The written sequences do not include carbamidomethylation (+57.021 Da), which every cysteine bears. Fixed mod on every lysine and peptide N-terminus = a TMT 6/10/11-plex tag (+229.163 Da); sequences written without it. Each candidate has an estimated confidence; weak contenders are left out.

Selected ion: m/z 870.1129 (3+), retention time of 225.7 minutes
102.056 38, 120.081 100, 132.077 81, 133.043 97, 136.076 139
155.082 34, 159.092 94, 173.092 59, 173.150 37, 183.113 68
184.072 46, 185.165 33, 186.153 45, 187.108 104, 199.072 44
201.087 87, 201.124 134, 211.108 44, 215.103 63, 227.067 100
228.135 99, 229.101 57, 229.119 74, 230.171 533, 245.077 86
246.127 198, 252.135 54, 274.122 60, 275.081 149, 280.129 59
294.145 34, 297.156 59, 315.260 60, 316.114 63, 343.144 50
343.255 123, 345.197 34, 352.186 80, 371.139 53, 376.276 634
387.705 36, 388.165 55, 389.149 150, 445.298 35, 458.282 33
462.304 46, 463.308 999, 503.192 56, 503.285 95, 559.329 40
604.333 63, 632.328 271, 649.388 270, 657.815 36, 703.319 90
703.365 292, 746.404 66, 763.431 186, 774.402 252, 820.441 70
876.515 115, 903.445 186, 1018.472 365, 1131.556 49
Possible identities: {"LCEAAEDLNCIDVLNWSK": "confident"}
Elemental formula: C107[13C]8H184N26[15N]2O36S2
Calculated mass: 2607.3079 Da
Error: +3.5 ppm
Intensity explained: 81%
Backbone bonds with an ion: 13 of 17
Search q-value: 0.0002
Labelled peaks: 376.28 = y_1 | 463.31 = y_2 | 649.39 = y_3 | 763.43 = y_4 | 876.52 = y_5 | 343.26 = b_1 | 503.29 = b_2 | 632.33 = b_3 | 703.37 = b_4 | 774.40 = b_5 | 903.45 = b_6 | 1018.47 = b_7 | 1131.56 = b_8 | 445.30 = y_2-H2O | 746.40 = y_4-NH3 | 315.26 = a_1 | 604.33 = a_3 | 173.09 = internal-EA-CO | 187.11 = internal-DV-CO | 201.09 = internal-EA | 201.12 = internal-DL-CO | 215.10 = internal-DV | 227.07 = internal-ED-H2O | 228.14 = internal-LN | 229.12 = internal-DL | 245.08 = internal-ED | 246.13 = internal-CI-CO | 274.12 = internal-CI | 275.08 = internal-NC | 316.11 = internal-AED | 388.17 = internal-LNC | 389.15 = internal-CID | 503.19 = internal-DLNC | 102.06 = Imm-E | 133.04 = Imm-C(cam) | 159.09 = Imm-W | 230.17 = intact tag

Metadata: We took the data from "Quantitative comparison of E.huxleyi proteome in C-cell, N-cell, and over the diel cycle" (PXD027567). The sample was taken from Emiliania huxleyi. Digestion of the proteins employed trypsin. Note that the data were acquired on Q Exactive HF with HCD fragmentation.